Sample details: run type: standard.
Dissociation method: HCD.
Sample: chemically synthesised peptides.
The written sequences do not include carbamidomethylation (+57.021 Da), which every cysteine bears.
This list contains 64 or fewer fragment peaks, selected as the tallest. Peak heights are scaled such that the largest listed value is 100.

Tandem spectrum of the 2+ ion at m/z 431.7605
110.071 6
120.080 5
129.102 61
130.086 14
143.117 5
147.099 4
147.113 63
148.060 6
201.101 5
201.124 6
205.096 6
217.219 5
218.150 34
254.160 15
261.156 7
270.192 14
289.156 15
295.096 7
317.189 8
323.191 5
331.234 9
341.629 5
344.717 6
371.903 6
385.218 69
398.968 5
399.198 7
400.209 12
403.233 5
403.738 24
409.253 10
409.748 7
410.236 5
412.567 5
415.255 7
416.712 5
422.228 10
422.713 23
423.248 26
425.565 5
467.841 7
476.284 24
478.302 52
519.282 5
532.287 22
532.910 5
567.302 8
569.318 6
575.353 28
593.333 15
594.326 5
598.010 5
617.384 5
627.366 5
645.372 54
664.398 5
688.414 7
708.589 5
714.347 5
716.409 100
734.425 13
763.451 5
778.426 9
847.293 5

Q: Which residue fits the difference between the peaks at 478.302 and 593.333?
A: Subtraction gives 115.031, which matches the residue mass of aspartate (D) (115.027).

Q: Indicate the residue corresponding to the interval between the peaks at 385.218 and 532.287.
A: It works out to 147.069, which fits phenylalanine (F) (residue mass 147.068).

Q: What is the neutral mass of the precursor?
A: The value is 861.506 Da, the product of (m/z − 1.00728) and 2.

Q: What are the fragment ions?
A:
147.113,y1
218.150,y2
331.234,y3
478.302,y4
593.333,y5
270.192,b2
385.218,b3
532.287,b4
645.372,b5
323.191,b5 2+
716.409,b6
129.102,y1-H2O
130.086,y1-NH3
201.124,y2-NH3
627.366,b5-H2O
688.414,a6
423.248,p-NH3 2+
120.080,F immonium

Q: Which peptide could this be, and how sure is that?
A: RLDFLAK 98%

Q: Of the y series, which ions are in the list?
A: y1, y2, y3, y4 and y5.